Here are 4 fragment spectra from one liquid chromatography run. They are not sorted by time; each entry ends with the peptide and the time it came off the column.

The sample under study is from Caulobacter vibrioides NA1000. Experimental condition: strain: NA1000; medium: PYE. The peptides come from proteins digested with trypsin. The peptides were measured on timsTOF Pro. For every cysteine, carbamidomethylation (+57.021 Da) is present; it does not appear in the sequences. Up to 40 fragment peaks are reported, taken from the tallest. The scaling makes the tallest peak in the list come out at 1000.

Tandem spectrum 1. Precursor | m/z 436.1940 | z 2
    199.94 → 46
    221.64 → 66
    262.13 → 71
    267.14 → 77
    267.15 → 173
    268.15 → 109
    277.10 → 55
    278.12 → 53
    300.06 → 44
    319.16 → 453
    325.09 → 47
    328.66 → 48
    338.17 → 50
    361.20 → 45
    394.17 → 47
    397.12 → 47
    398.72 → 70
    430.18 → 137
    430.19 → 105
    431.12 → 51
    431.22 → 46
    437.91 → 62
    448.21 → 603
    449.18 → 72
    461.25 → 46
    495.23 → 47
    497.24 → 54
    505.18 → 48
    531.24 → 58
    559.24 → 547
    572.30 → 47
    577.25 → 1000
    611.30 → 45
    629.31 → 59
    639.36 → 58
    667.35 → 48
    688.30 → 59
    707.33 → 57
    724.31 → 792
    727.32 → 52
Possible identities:
- FFEEGDK [near certain]
Ion assignments: y2 (262.13) | a2 (267.15) | y3 (319.16) | y4-18 (430.19) | y4 (448.21) | y5-18 (559.24) | y5 (577.25) | y6 (724.31)
Recorded at 18.4 min

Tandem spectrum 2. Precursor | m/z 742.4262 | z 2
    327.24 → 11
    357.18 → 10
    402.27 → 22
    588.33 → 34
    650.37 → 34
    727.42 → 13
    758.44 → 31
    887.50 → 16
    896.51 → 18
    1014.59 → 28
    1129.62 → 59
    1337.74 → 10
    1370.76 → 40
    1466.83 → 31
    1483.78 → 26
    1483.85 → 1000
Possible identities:
- IAGIDKQAVGEIAAK [near certain]
Ion assignments: int AGID (357.18) | y4 (402.27) | y6 (588.33) | y13^2 (650.37) | y8 (758.44) | b9 (896.51) | y10 (1014.59) | y11 (1129.62) | b14 (1337.74) | y14 (1370.76) | prec (1483.85)
Recorded at 27.4 min

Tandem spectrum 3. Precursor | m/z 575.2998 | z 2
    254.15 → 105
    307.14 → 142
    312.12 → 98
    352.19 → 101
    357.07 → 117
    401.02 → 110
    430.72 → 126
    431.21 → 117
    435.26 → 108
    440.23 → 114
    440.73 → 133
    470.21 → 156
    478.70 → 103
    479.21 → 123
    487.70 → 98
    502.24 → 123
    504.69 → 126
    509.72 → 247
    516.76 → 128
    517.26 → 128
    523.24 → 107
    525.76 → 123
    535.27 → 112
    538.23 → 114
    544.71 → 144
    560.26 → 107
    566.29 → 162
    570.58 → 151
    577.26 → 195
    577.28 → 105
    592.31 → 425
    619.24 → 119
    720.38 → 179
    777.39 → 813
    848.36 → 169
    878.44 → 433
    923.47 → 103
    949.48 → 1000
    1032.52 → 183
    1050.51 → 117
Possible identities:
- VTATGQLTACK [near certain]
Ion assignments: b3-18 (254.15) | y2 (307.14) | y8-18^2 (430.72) | y8-17^2 (431.21) | y10-18^2 (516.76) | y10-17^2 (517.26) | y10^2 (525.76) | prec-18^2 (566.29) | y5 (592.31) | y6 (720.38) | y7 (777.39) | y8 (878.44) | y9 (949.48) | y10-18 (1032.52) | y10 (1050.51)
Recorded at 16.6 min

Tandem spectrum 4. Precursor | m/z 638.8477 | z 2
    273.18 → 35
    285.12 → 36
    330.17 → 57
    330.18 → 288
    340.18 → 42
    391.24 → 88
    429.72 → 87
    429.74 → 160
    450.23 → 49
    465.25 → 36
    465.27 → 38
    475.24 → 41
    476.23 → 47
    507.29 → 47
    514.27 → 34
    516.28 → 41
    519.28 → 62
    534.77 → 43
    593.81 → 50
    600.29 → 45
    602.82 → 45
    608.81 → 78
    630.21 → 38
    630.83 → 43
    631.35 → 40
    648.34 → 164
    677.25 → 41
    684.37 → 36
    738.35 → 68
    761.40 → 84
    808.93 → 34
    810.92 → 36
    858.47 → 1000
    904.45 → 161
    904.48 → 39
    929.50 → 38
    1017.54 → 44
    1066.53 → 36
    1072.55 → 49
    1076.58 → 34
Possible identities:
- LSFAPIESVSAR [near certain]
Ion assignments: int IES (330.17) | b3-18 (330.18) | int PIE (340.18) | y8^2 (429.74) | y9^2 (465.25) | b5 (516.28) | y5 (519.28) | y6 (648.34) | y7 (761.40) | y8 (858.47) | y9 (929.50) | y10 (1076.58)
Recorded at 39.4 min